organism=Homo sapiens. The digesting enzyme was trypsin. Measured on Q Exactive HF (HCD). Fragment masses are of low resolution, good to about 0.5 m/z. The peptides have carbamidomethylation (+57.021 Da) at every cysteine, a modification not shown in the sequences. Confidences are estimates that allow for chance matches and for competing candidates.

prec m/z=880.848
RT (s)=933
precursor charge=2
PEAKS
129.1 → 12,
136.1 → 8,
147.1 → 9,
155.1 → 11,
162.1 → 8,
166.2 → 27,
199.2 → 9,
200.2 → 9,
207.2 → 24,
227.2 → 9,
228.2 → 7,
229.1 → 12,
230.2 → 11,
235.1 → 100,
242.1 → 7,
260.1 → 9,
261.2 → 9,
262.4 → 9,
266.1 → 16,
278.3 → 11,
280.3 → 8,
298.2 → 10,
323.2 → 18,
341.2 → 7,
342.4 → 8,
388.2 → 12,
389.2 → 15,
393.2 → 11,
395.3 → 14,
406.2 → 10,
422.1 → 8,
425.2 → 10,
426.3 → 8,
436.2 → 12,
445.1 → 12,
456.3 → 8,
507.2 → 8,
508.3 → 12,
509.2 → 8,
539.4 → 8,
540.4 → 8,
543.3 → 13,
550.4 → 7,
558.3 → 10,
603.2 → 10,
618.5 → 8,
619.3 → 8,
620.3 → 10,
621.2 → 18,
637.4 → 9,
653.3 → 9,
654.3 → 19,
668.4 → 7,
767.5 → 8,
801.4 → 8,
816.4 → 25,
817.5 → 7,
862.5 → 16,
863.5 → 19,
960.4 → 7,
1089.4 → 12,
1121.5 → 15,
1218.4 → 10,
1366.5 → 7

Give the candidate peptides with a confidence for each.
PHCFNCGSEEHQMK
Conf.: almost certain

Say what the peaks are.
147.1 = y1 | 278.3 = y2 | 406.2 = y3 | 543.3 = y4 | 801.4 = y6 | 1366.5 = y11 | 235.1 = b2 | 395.3 = b3 | 816.4 = b6 | 960.4 = b8 | 1089.4 = b9 | 1218.4 = b10 | 129.1 = y1-H2O | 261.2 = y2-NH3 | 388.2 = y3-H2O | 389.2 = y3-NH3 | 654.3 = y5-H2O | 207.2 = a2 | 817.5 = b6 M+1

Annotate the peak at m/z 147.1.
The signal at m/z 147.1 corresponds to y1, namely the last residue (K), charge 1+.

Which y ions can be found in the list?
y1, y2, y3, y4, y6 and y11.

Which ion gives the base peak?
Ion b2 is the peak at m/z 235.1: the first 2 residues (PH), charge 1+.